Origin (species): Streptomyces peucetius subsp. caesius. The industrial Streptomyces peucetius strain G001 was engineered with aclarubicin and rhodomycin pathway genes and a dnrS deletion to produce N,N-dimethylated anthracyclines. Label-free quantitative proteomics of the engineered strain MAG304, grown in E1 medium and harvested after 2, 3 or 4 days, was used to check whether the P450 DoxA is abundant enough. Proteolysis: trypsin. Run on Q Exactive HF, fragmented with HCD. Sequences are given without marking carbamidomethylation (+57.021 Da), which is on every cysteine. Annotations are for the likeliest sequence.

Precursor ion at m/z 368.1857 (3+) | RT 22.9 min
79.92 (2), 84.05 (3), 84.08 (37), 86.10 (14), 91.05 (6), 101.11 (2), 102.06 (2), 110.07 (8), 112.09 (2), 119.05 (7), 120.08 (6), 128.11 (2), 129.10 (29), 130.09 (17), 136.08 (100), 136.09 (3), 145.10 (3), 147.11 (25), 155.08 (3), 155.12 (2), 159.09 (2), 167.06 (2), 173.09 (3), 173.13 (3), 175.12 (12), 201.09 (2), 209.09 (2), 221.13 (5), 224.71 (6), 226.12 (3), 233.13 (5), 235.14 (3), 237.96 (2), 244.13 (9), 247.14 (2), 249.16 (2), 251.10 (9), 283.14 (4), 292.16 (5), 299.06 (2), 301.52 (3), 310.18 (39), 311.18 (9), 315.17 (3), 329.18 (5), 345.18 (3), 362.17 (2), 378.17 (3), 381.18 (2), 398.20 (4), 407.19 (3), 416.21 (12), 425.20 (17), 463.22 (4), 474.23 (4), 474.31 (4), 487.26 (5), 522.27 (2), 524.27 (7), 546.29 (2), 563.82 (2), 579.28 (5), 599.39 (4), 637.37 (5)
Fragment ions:
y1 147.11
y2 310.18
y3 425.20
y4 524.27
b2 244.13
b3 345.18
b3^2 173.09
b4 416.21
b5 579.28
y1-H2O 129.10
y1-NH3 130.09
y2-H2O 292.16
y3-H2O 407.19
b2-H2O 226.12
b4-H2O 398.20
internal YVD 378.17
imm. K-NH3 84.08
imm. K 101.11
imm. Y 136.08
Possible sequences:
* DKTAYVDYK | 99%
Formula: C50H75N11O17; Theoretical neutral mass: 1101.5342 Da; Precursor mass error: +0.9 ppm; Explained intensity: 64%; Cleavages seen: 7 of 8; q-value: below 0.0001; From protein: Small ribosomal subunit protein bS18 (rpsR, A0ABY6I8E0); Location: 19-27; Observed mass: 1101.535 Da